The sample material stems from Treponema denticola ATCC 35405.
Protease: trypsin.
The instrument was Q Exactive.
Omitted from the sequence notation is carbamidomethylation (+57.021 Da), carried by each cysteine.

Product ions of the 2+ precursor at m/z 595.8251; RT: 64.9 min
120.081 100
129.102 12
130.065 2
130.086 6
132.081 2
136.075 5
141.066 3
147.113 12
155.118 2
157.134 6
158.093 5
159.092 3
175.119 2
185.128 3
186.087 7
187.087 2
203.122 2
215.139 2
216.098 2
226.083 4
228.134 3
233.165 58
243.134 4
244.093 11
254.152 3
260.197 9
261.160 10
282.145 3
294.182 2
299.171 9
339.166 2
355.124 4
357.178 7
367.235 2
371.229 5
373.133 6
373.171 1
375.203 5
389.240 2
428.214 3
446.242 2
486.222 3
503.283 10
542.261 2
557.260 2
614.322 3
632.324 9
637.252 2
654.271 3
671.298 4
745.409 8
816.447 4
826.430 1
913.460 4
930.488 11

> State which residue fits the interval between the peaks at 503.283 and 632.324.
Here the gap is 129.041, a match for glutamate (E) with its residue mass of 129.043.

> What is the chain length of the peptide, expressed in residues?
A total of 10 residues.

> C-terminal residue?
Lysine (K).

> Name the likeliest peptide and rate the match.
FINALENELK
ID confidence: 0.99

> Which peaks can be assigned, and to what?
  120.081 imm. F
  129.102 y(1)-H2O
  130.086 y(1)-NH3
  147.113 y(1)
  157.134 int. AL-CO
  158.093 int. NA-CO
  185.128 int. AL
  186.087 int. NA
  215.139 int. LE-CO
  216.098 int. EN-CO
  226.083 int. EN-H2O
  228.134 int. IN
  233.165 a(2)
  243.134 int. LE
  244.093 int. EN
  260.197 y(2)
  261.160 b(2)
  299.171 int. INA
  339.166 int. LEN-H2O
  355.124 int. ENE-H2O
  357.178 int. LEN
  371.229 y(3)-H2O
  373.133 int. ENE
  375.203 b(3)
  389.240 y(3)
  428.214 int. NALE
  446.242 b(4)
  486.222 int. LENE
  503.283 y(4)
  632.324 y(5)
  745.409 y(6)
  816.447 y(7)
  913.460 y(8)-NH3
  930.488 y(8)

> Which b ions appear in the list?
b2, b3 and b4.

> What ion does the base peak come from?
You are looking at imm. F at m/z 120.081, which corresponds to the immonium ion of phenylalanine.